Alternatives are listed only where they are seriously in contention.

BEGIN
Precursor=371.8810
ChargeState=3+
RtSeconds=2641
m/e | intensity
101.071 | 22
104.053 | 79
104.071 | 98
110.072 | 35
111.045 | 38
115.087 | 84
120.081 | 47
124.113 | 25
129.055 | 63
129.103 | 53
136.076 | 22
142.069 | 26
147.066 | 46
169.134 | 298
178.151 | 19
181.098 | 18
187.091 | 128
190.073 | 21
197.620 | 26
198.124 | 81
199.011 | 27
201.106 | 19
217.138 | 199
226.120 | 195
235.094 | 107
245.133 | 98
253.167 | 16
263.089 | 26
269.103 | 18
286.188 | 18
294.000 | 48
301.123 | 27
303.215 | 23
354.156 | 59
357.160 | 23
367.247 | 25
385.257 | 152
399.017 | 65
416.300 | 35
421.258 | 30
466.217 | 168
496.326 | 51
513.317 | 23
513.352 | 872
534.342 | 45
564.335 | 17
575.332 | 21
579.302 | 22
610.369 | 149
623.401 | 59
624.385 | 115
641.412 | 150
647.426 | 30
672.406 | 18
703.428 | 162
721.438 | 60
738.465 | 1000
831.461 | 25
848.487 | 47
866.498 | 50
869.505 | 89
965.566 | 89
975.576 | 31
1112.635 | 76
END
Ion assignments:
| m/z | ion |
|---|---|
| 101.071 | immonium Q |
| 104.053 | immonium M |
| 129.103 | y1-18 |
| 198.124 | internal PQ-28 |
| 217.138 | a2 |
| 226.120 | internal PQ |
| 235.094 | internal MM-28 |
| 245.133 | b2 |
| 263.089 | internal MM |
| 286.188 | y2-17 |
| 303.215 | y2 |
| 357.160 | internal MPQ |
| 367.247 | internal PLR |
| 416.300 | y3 |
| 496.326 | y4-17 |
| 513.352 | y4 |
| 624.385 | y5-17 |
| 641.412 | y5 |
| 721.438 | y6-17 |
| 738.465 | y6 |
| 869.505 | y7 |
Proposed sequence: LMMPQPLRK (99%)
Mods: none
Molecular formula: C49H88N14O11S2
Precursor error: +1.2 ppm
Matched intensity: 57%
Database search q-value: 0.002
Protein: E3 ubiquitin-protein ligase UBR3 (UBR3, Q6ZT12)
Protein positions: 1545-1553
Taxon: Homo sapiens
Observed mass: 1112.621 Da

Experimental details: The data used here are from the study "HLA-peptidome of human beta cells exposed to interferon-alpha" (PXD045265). The origin of the sample is Homo sapiens. Experimental condition: strain: ECN90 beta-cell line; material: pancreatic beta cells; treatment: interferon-alpha; fraction: even HPLC fractions pool. Note that the peptides were measured with no protease digestion. Mass spectrometer used: Q Exactive HF.